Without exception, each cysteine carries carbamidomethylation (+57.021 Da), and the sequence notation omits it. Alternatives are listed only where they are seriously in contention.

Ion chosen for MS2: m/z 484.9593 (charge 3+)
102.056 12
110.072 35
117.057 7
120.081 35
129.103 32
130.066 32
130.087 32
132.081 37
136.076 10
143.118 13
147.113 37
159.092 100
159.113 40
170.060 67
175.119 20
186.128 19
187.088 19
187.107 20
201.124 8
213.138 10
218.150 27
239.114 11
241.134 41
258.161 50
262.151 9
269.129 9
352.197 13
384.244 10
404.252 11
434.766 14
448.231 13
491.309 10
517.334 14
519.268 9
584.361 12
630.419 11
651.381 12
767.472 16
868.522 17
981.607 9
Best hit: WVSVLTHLISVAK (near certain)
Mods: none
Monoisotopic mass: 1451.8500 Da
Matched intensity: 59%
Backbone bonds with an ion: 10 of 12
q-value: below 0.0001
Observed mass: 1451.856 Da
Interpreted peaks: imm H at 110.072, y1-H2O at 129.103, y1-NH3 at 130.087, y1 at 147.113, imm W at 159.092, y3++ at 159.113, VS internal at 187.107, y2-NH3 at 201.124, y2 at 218.150, TH internal at 239.114, a2 at 258.161, LTH internal at 352.197, y7++ at 384.244, y4 at 404.252, y8++ at 434.766, y9++ at 491.309, y5 at 517.334, y11++ at 584.361, y6 at 630.419, y7 at 767.472, y8 at 868.522, y9 at 981.607

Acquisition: Enzyme: trypsin. Spectra were acquired by HCD fragmentation.